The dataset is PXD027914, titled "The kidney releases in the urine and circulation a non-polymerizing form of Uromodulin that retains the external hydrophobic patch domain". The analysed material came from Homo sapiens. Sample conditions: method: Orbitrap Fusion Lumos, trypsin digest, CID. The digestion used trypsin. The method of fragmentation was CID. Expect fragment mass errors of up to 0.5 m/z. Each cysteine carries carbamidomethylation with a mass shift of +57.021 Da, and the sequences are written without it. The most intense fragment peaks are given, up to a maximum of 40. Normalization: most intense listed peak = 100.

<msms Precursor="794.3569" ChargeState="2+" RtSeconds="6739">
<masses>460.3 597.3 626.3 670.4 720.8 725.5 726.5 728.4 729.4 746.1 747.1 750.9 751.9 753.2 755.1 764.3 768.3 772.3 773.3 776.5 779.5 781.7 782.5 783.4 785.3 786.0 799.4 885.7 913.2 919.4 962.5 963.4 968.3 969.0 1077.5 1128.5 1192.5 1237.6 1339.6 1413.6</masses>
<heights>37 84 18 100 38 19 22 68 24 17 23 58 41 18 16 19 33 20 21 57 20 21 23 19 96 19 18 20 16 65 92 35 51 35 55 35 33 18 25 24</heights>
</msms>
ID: FTFDDYAMHWVR [0.99]
Calculated mass: 1586.6976 Da; Error: +1.0 ppm; Share of listed intensity explained: 54%; Bonds covered: 10 of 11; Specificity: one end was not made by the enzyme
Peak annotations:
- y3, 460.3
- y4, 597.3
- b5, 626.3
- y10^2, 670.4
- y11^2, 720.8
- y5, 728.4
- y5 M+1, 729.4
- p-H2O^2, 785.3
- y6, 799.4
- y7, 962.5
- y7 M+1, 963.4
- y8, 1077.5
- b9, 1128.5
- y9, 1192.5
- y10, 1339.6
- b11, 1413.6